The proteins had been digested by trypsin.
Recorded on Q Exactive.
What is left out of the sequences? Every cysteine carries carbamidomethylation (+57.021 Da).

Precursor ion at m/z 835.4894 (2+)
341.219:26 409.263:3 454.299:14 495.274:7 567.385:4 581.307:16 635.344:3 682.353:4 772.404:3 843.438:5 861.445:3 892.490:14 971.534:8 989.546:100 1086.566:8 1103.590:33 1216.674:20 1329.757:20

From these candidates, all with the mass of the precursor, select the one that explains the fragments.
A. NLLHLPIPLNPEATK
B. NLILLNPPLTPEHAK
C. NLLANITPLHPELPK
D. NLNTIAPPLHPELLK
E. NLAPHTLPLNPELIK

NLILLNPPLTPEHAK, candidate B.

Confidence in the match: confident
Explained peaks:
341.219  b3
454.299  b4
495.274  y9++
567.385  b5
581.307  y5
635.344  int. PPLTPE
682.353  y6
892.490  y8
971.534  y9-H2O
989.546  y9
1086.566  y10-NH3
1103.590  y10
1216.674  y11
1329.757  y12